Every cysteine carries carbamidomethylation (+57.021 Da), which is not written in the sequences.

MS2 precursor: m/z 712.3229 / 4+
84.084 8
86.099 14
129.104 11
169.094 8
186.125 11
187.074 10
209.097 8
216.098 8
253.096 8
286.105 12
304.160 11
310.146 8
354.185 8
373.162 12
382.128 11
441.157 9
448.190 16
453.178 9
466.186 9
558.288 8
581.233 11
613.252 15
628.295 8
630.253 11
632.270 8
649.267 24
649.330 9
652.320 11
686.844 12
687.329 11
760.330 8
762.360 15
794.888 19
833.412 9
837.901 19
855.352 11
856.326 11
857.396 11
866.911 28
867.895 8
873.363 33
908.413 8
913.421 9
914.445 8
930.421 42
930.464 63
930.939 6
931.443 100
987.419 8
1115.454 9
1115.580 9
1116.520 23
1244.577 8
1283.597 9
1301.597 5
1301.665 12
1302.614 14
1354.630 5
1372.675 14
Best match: EPTSSEQGGLEGSGSAAGEGKPALSEEER, fairly confident
Modifications: none | Elemental formula: C114H184N34O51 | Calculated monoisotopic mass: 2845.2850 Da | Precursor mass error: -7.9 ppm | Matched intensity: 36% | Protein match: UBX domain-containing protein 1 (UBXN1, Q04323) | Location: 63-91 | Taxon: Homo sapiens
Assignments: 86.099 -> immonium L/I | 216.098 -> int. GSA | 304.160 -> y2 | 558.288 -> y10^2 | 613.252 -> b6-H2O | 649.267 -> y5 | 686.844 -> y13^2 | 762.360 -> y6 | 833.412 -> y7 | 837.901 -> y17^2 | 855.352 -> b9-H2O | 856.326 -> b9-NH3 | 857.396 -> y18-H2O^2 | 873.363 -> b9 | 913.421 -> y8-NH3 | 930.464 -> y8 | 930.939 -> y19^2 | 1115.580 -> y10 | 1301.597 -> y27-H2O^2 | 1372.675 -> y13

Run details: The sample material stems from Homo sapiens. Cleaved with trypsin. Data were collected on TripleTOF 5600.